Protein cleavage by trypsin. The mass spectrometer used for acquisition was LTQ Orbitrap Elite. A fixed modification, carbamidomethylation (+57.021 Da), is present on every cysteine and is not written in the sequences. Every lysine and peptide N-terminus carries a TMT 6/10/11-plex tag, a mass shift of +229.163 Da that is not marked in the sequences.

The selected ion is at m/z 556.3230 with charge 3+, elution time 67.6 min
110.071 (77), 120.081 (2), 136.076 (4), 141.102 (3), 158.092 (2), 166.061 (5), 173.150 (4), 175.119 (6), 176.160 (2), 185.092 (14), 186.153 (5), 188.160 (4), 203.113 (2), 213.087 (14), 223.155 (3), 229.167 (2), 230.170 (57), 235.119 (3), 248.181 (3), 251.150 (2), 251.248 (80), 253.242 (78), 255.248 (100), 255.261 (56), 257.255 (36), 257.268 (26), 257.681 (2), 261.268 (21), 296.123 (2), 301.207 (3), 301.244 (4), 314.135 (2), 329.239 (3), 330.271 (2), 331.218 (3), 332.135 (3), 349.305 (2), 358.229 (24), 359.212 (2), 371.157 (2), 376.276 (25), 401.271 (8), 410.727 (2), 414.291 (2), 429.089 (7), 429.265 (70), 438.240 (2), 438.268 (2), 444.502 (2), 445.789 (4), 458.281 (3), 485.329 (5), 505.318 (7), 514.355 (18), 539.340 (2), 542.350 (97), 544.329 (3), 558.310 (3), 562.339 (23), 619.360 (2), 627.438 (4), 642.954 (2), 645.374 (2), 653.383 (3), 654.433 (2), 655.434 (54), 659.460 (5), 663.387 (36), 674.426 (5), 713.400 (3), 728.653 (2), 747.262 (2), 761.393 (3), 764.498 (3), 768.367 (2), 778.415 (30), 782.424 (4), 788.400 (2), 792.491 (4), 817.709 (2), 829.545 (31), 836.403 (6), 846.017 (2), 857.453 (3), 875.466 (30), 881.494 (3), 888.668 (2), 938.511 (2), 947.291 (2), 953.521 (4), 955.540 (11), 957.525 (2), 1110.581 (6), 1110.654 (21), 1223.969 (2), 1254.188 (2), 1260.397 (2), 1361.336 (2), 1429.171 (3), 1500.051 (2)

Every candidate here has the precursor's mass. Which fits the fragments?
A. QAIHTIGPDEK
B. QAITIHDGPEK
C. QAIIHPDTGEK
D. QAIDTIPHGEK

Answer C: QAIIHPDTGEK.

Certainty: 0.99
Annotated peaks:
m/z 110.071: Imm-H
m/z 185.092: internal-PD-CO
m/z 213.087: internal-PD
m/z 223.155: internal-IH-CO
m/z 230.170: whole tag
m/z 235.119: internal-HP
m/z 251.150: internal-IH
m/z 296.123: internal-PDT-H2O
m/z 314.135: internal-PDT
m/z 358.229: b1
m/z 371.157: internal-PDTG
m/z 376.276: y1
m/z 401.271: a2
m/z 429.265: b2
m/z 438.240: y6²⁺
m/z 505.318: y2
m/z 514.355: a3
m/z 542.350: b3
m/z 544.329: y3-H2O
m/z 562.339: y3
m/z 627.438: a4
m/z 645.374: y4-H2O
m/z 655.434: b4
m/z 663.387: y4
m/z 761.393: y5-NH3
m/z 764.498: a5
m/z 778.415: y5
m/z 792.491: b5
m/z 857.453: y6-H2O
m/z 875.466: y6